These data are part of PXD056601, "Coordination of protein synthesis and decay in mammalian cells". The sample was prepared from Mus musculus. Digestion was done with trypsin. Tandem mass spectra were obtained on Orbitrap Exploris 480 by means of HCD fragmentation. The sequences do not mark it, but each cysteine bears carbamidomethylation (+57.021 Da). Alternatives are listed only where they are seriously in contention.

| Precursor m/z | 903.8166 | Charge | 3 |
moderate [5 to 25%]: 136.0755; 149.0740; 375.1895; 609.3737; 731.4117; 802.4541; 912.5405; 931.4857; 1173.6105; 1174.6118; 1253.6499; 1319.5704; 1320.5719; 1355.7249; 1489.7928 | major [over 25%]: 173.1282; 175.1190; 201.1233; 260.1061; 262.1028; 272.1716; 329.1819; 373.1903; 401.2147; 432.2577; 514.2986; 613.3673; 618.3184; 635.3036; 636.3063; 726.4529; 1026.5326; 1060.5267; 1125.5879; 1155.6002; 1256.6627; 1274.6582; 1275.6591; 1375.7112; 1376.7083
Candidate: LREPLSSQDVQTVTENWLVLEPR
Certainty: 90%
Elemental formula: C119H193N33O39 | Theoretical neutral mass: 2708.4133 Da | Taxon: Mus musculus | Residues whose order the peaks leave open: L1-L5, S6-D9, T14-N16
Marked peaks:
  175.1190 y1
  272.1716 y2
  401.2147 y3
  514.2986 y4
  609.3737 b5
  613.3673 y5
  618.3184 b11-H2O^2
  726.4529 y6
  912.5405 y7
  1026.5326 b9
  1125.5879 b10
  1253.6499 b11
  1256.6627 y10
  1355.7249 y11
Probably co-isolated: SLQADTTNTDTALTTLEEALADKER (3+, m/z 903.11): b2 201.1233, b3 329.1819, y3 432.2577, y8 931.4857, y9 1060.5267, y10 1173.6105, y11 1274.6582, y12 1375.7112